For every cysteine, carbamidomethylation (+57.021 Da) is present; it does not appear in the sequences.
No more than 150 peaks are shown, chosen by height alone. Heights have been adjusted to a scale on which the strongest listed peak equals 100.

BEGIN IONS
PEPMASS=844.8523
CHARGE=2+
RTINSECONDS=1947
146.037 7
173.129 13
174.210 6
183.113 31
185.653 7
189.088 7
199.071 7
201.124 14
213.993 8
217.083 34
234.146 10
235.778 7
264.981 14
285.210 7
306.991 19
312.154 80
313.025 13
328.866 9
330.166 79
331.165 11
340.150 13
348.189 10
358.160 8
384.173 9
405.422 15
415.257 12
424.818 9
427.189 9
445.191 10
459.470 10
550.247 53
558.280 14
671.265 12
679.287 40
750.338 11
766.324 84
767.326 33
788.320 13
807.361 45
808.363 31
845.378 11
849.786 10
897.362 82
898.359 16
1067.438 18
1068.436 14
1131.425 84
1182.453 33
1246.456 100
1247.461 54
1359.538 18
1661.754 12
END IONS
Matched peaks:
* 234.146 = y2+ +SK
* 348.189 = y3+ +N
* 550.247 = y5+ +SD
* 679.287 = y6+ +E
* 766.324 = y7+ +S
* 897.362 = y8+ +M
* 1131.425 = y10+ +SM(+15.99)
* 1246.456 = y11+ +D
* 1359.538 = y12+ +L
* 788.320 = y14++ +SE
* 201.124 = b2+ +IS
* 330.166 = b3+ +E
* 558.280 = b5+ +LD
* 331.165 = y3-NH3+
* 1067.438 = y10-CH4SO+
* 1182.453 = y11-CH4SO+
* 671.265 = y12-H2O++
* 183.113 = b2-H2O+
* 312.154 = b3-H2O+
* 173.129 = a2+
* 189.088 = int SE-CO
* 199.071 = int SE-H2O
* 217.083 = int SE
* 340.150 = int ELD-H2O
* 358.160 = int ELD
* 445.191 = int SELD
* 767.326 = y7+ 13C
* 898.359 = y8+ 13C
* 1068.436 = y10-CH4SO+ 13C
* 1247.461 = y11+ 13C
Top hit: ISELDSM(+15.99)MSESDNSK
Certainty: high, 98%
Modified residues: oxidation on M7
Chemical formula: C65H109N17O31S2
Calculated monoisotopic mass: 1687.6917 Da
Backbone bonds with an ion: 11 of 14
Order not shown by the fragments: S6-M7, S11-D12, S14-K15

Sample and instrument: The sample under study is from Homo sapiens. The sample was digested using trypsin. Peptide fragmentation: HCD.